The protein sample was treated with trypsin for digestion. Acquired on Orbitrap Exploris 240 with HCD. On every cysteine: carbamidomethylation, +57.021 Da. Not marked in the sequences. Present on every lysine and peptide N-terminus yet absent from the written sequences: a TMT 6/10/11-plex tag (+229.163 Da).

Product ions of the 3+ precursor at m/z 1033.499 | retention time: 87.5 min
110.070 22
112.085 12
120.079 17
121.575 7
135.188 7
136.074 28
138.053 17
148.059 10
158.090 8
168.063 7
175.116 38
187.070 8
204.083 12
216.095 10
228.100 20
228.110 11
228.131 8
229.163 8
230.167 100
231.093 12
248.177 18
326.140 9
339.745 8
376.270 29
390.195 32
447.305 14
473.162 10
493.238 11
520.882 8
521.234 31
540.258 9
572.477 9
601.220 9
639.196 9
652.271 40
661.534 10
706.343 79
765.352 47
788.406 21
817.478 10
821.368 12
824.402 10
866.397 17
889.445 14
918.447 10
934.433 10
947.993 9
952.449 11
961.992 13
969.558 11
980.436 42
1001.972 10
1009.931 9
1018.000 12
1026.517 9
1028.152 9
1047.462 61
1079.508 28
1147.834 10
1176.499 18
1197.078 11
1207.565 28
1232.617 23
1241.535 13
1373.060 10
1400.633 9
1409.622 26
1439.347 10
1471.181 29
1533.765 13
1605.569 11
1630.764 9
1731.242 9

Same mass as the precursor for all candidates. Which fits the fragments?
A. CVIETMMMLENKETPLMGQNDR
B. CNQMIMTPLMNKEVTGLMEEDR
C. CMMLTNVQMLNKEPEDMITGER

C.

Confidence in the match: 99%
Fragment assignments: 112.085 imm R-NH3, 158.090 y1-NH3, 175.116 y1, 187.070 int(GE), 216.095 int(TN), 228.131 int(VQ), 230.167 whole tag, 390.195 b1, 473.162 int(PEDM), 493.238 a2, 521.234 b2, 652.271 b3, 706.343 y6, 765.352 b4, 821.368 y7, 824.402 y12++, 866.397 b5, 952.449 a6, 961.992 b12++, 980.436 b6, 1001.972 y15-NH3++, 1018.000 b13-NH3++, 1026.517 b13++, 1047.462 y9, 1079.508 b7, 1176.499 y10, 1197.078 b16++, 1207.565 b8, 1533.765 y11, 1630.764 y12-NH3